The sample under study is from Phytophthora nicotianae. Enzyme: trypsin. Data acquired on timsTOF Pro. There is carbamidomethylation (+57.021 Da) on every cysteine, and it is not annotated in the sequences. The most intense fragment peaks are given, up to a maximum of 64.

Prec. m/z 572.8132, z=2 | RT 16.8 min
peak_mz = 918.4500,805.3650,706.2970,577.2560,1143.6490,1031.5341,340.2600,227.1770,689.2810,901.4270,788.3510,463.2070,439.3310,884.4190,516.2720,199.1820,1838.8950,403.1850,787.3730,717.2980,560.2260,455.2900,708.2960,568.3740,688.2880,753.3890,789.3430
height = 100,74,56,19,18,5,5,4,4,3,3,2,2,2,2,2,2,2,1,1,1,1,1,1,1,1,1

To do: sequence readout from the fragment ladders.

The precursor appears at m/z 572.8132 with charge 2+; its neutral mass is 1143.612 Da.

From the C-terminus, the y series, with water plus one proton (19.018) as its origin:
y(n) 463.2070: +444.1892 = an unread stretch
y(n) 577.2560: +114.0490 = N
y(n) 706.2970: +129.0410 = E
y(n) 805.3650: +99.0680 = V
y(n) 918.4500: +113.0850 = L/I
y(n) 1031.5341: +113.0841 = L/I
Subtracting the last y ion from MH+: 113.09 = L/I

b series read N-terminus first; origin at a proton (1.007):
b2 227.1770: +226.1697 = tentatively L/I + L/I
b3 340.2600: +113.0830 = L/I
b4 439.3310: +99.0710 = V
b5 568.3740: +129.0430 = E

Partial sequence: LLLVEN<444.1892>. Any L could be I.

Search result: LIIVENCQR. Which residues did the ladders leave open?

444.1892 Da is C[+57.0215]QR, whose residues add up to 444.190.
The whole peptide comes to 1143.607 Da, against 1143.612 measured.

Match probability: 99%
Ions assigned: 918.4500 = y7, 805.3650 = y6, 706.2970 = y5, 577.2560 = y4, 1031.5341 = y8, 340.2600 = b3, 227.1770 = b2, 901.4270 = y7-NH3, 788.3510 = y6-NH3, 463.2070 = y3, 439.3310 = b4, 516.2720 = y8++, 199.1820 = a2, 403.1850 = y6++, 560.2260 = y4-NH3, 455.2900 = int IIVE, 568.3740 = b5, 688.2880 = y5-H2O